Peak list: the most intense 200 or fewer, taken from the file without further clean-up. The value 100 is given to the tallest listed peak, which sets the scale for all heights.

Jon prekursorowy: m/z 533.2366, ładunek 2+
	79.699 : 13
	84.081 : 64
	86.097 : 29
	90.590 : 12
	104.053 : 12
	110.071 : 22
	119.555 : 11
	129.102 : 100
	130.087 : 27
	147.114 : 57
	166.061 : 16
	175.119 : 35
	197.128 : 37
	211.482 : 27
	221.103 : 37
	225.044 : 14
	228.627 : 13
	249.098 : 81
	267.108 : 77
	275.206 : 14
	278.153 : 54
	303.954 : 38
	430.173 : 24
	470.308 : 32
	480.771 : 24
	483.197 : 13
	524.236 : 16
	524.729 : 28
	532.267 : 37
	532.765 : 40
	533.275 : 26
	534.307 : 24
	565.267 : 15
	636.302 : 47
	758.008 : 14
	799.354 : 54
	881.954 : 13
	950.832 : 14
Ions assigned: 84.081 imm(K-NH3); 86.097 imm(L/I); 110.071 imm(H); 129.102 y1-H2O; 130.087 y1-NH3; 147.114 y1; 249.098 b2-H2O; 267.108 b2; 430.173 b3; 524.236 precursor-H2O++; 524.729 precursor-NH3++; 636.302 y5; 799.354 y6
Peptide: EHYITDC[Carbamidomethyl]K
Confidence in the match: 90%
Modified residues: carbamidomethylation on C7 | Elemental formula: C45H68N12O16S | Theoretical neutral mass: 1064.4597 Da | Mass error: -1.0 ppm | Intensity explained: 52% | Bonds covered: 3 of 7 | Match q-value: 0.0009 | Source protein: Outer dynein arm-docking complex subunit 3 (ODAD3, Q8BSN3) | Order not shown by the fragments: E1-H2, I4-C7

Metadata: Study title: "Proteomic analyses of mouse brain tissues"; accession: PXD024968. In terms of species, the sample is from Mus musculus. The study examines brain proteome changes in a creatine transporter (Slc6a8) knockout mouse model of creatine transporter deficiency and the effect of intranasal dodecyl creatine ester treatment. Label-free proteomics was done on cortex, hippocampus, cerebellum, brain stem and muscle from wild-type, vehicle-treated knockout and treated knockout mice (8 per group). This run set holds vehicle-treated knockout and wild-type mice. Cleaved with trypsin. For these measurements the instrument was Q Exactive HF and fragmentation was done by HCD.